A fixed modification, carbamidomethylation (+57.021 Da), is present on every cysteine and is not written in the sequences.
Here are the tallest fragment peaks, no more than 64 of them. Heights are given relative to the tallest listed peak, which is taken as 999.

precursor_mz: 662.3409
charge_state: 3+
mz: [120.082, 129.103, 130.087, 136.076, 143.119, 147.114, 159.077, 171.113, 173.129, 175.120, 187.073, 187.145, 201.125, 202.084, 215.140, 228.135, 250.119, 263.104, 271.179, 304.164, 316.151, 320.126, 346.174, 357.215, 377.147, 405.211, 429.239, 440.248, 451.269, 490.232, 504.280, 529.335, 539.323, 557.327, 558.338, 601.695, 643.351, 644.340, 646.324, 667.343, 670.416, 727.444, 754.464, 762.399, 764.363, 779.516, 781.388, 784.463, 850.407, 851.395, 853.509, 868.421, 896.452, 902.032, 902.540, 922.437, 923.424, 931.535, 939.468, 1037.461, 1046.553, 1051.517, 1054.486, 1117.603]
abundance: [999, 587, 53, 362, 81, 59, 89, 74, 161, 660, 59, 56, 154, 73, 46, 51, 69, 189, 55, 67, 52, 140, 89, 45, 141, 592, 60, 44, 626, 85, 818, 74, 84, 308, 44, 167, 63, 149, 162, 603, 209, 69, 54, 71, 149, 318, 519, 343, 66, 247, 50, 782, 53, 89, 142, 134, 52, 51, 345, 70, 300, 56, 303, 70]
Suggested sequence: KIDTVLGGFDASNYVTER
Est. probability: 0.99
Other possibilities: none in contention
Mods: none; Bonds covered: 14 of 17; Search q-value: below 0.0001; Measured neutral mass: 1984.001 Da; Order not shown by the fragments: K1-D3, T4-V5
Fragment matches:
120.082: F immonium
136.076: Y immonium
143.119: internal LG-CO
159.077: internal AS
171.113: internal LG
173.129: internal TV-CO
175.120: y1
187.073: internal DA
201.125: internal TV
202.084: internal SN
228.135: internal LGG
263.104: internal FD
304.164: y2
316.151: internal DTV
320.126: internal GFD
357.215: b3
377.147: internal GGFD
405.211: y3
429.239: internal IDTV
440.248: b4-H2O
504.280: y4
529.335: a5
539.323: b5-H2O
557.327: b5
667.343: y5
670.416: b6
727.444: b7
764.363: y6-NH3
781.388: y6
784.463: b8
850.407: y7-H2O
851.395: y7-NH3
868.421: y7
922.437: y8-NH3
931.535: b9
939.468: y8
1037.461: y9-NH3
1046.553: b10
1054.486: y9
1117.603: b11

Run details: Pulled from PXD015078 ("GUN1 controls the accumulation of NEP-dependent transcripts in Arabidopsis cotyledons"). This sample is of Arabidopsis thaliana origin. The sample: strain: Col-0; genotype: wild type; material: seedlings (cotyledons); treatment: lincomycin; time: 6 days after sowing; extract: soluble protein fraction. The peptides come from proteins digested with trypsin. Mass spectrometer: Q Exactive.